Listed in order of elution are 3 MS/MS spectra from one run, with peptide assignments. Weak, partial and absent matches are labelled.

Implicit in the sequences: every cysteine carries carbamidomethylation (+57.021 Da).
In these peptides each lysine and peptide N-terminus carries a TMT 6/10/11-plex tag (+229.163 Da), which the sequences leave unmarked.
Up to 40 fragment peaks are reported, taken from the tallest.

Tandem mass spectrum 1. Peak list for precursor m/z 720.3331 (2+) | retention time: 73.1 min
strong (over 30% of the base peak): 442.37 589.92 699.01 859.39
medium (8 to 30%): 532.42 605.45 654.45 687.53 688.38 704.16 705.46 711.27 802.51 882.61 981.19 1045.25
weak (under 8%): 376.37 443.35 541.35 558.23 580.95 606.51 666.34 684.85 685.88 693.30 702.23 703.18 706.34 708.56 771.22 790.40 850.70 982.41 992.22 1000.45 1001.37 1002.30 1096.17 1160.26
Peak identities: no ion series assigned
Match: no confident match

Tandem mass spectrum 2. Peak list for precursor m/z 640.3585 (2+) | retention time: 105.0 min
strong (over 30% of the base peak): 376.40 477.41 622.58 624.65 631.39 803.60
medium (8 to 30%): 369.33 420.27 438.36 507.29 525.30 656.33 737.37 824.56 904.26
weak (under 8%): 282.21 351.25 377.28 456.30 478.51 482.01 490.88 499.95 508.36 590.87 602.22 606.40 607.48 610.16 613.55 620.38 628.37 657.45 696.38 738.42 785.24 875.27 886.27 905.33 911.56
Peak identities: 376.40 y(1) +K | 477.41 y(2) +T | 803.60 b(5) | 631.39 p-H2O 2+
Match: M[Oxidation]TSHTTK
Assignment confidence: about even, 55%

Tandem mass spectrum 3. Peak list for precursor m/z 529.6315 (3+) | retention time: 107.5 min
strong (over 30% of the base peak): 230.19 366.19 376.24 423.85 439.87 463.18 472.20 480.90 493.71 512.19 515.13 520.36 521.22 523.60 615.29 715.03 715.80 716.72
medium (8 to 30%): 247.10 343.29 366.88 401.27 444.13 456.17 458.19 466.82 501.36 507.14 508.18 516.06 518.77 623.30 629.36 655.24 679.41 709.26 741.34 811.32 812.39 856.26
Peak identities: no ion series assigned
Match: no confident match

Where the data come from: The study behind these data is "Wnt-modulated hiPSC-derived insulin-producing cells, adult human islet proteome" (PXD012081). Sampled organism(s): Homo sapiens. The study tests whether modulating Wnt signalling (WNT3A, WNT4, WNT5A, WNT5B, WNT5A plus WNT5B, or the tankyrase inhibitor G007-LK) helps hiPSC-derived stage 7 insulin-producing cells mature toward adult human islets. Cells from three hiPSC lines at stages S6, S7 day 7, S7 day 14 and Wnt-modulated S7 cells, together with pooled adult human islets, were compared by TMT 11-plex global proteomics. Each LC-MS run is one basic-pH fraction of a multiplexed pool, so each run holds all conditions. Sample conditions: run type: fraction series; material: hiPSC-derived pancreatic endocrine cells and adult pancreatic islets (mixed in TMT pool); extract: basic pH reversed-phase peptide fraction. The protease used was trypsin. Peptides were fragmented with CID and the spectra were recorded on Orbitrap Fusion. Low-resolution MS/MS; allow 0.5 m/z on fragment masses.